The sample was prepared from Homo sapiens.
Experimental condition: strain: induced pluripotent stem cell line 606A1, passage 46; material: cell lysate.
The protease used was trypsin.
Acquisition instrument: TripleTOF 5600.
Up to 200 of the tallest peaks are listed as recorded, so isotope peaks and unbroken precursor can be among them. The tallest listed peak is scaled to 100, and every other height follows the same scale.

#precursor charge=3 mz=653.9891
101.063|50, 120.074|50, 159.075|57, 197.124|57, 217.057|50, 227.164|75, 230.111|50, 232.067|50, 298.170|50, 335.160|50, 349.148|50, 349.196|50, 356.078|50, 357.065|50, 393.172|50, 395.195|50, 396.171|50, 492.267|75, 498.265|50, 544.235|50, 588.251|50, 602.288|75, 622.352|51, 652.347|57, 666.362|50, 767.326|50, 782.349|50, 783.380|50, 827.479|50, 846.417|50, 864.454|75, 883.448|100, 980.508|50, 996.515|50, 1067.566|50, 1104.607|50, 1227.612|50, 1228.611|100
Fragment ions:
y5 622.352
y7 +TC[+57.0215] 883.448
y8 +L 996.515
y9 +A 1067.566
b2 +SA 159.075
b3 +A 230.111
b4 +Y 393.172
b6-H2O 602.288
int. AYN 349.148
Potential peptides:
- SAAYNLLC[+57.0215]ALTC[+57.0215]TFNLK, probability 90%
Mods: carbamidomethylation on C8 and carbamidomethylation on C12
Formula: C86H138N22O26S2
Calculated monoisotopic mass: 1958.9594 Da
Error: -7.1 ppm
Matched intensity: 25%
Taxon: Homo sapiens
Observed mass: 1958.945 Da
Order not fixed by the main ion series: S1-A2, N5-C8, T11-C12, T13-K17